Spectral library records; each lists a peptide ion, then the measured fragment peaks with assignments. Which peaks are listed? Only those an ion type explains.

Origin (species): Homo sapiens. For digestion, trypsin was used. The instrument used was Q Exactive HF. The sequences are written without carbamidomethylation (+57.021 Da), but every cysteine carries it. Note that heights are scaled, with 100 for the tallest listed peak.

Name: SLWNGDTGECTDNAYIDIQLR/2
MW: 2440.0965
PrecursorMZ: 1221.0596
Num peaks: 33
173.128 12 a2
175.119 26 y1
201.123 9 b2
288.203 20 y2
301.129 22 internal WN
358.151 5 internal WNG
387.202 12 b3
416.261 66 y3
473.178 13 internal WNGD
501.245 7 b4
529.345 66 y4
541.240 6 b5-NH3
558.264 5 b5
644.371 100 y5
656.266 5 b6-NH3
673.293 6 b6
757.313 7 b7-NH3
757.454 53 y6
920.519 61 y7
960.400 5 b9
991.558 29 y8
1105.600 33 y9
1321.676 35 y11
1464.672 6 y12-NH3
1481.704 46 y12
1593.721 5 y13-NH3
1610.754 13 y13
1667.768 45 y14
1751.788 4 y15-NH3
1768.825 26 y15
1883.839 9 y16
1940.879 23 y17
2054.921 10 y18
Reliability: very strong

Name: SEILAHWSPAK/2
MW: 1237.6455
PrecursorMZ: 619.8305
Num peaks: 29
86.097 69 L/I immonium
110.071 15 H immonium
129.102 95 y1-H2O
130.086 26 y1-NH3
147.112 58 y1
189.086 34 a2
199.180 7 internal IL-CO
200.139 8 y2-H2O
217.082 100 b2
218.150 8 y2
227.176 6 internal IL
315.203 40 y3
322.186 6 internal LAH
330.165 54 b3
363.193 6 y6^2+
402.234 31 y4
443.251 10 b4
482.215 9 internal AHWS
511.794 9 y9^2+
567.305 6 y10-H2O^2+
588.315 29 y5
623.353 7 a6
651.345 14 b6
725.373 33 y6
796.406 60 y7
837.425 12 b7
909.496 38 y8
924.450 18 b8
1022.577 14 y9
Reliability: very strong

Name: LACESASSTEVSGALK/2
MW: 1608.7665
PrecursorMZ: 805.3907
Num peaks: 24
129.102 52 y1-H2O
130.086 24 y1-NH3
133.043 100 C(cam) immonium
147.113 25 y1
157.133 22 a2
185.129 33 b2
232.074 16 internal AC
260.199 11 y2
262.086 34 internal CE-CO
290.080 62 internal CE
345.160 60 b3
359.103 13 internal CES-H2O
361.117 17 internal ACE
377.111 36 internal CES
388.256 11 y4
475.287 52 y5
574.360 17 y6
703.399 14 y7
891.471 54 y9
978.507 100 y10
1049.545 56 y11
1118.567 18 y12-H2O
1136.573 100 y12
1265.620 30 y13
Reliability: very strong

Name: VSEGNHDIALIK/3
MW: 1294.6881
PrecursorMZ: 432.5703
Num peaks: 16
102.055 12 E immonium
110.071 86 H immonium
129.102 68 y1-H2O
130.086 59 y1-NH3
147.113 100 y1
159.113 39 a2
187.108 20 b2
260.197 31 y2
373.280 8 y3
490.777 15 y9^2+
555.308 10 y10^2+
557.400 9 y5
598.815 34 y11^2+
672.427 13 y6
809.481 9 y7
980.553 9 y9
Reliability: very strong